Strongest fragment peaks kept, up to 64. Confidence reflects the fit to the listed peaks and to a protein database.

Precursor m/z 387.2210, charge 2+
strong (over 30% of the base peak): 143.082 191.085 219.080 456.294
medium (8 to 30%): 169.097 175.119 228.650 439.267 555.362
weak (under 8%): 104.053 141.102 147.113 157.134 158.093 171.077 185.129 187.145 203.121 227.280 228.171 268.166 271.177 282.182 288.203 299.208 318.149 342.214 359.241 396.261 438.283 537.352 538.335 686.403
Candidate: SMVPAIR (prob. 0.99)
Modifications: none
Elemental formula: C33H60N10O9S
Share of listed intensity explained: 84%
Cleavages seen: 6 of 6
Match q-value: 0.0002
Termini: one end was not made by the enzyme
Order not fixed by the main ion series: none
What each peak is: 456.294 -> y4 | 191.085 -> a2 | 219.080 -> b2 | 555.362 -> y5 | 228.650 -> y4++ | 175.119 -> y1 | 439.267 -> y4-NH3 | 169.097 -> int(PA) | 359.241 -> y3 | 271.177 -> y2-NH3 | 282.182 -> int(PAI) | 288.203 -> y2 | 141.102 -> int(PA-CO) | 342.214 -> y3-NH3 | 538.335 -> y5-NH3 | 158.093 -> y1-NH3 | 438.283 -> y4-H2O | 157.134 -> int(AI-CO) | 104.053 -> Imm-M | 318.149 -> b3 | 686.403 -> y6 | 268.166 -> int(VPA) | 185.129 -> int(AI)

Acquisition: Enzymatic digestion was performed using trypsin. The fragmentation method was HCD.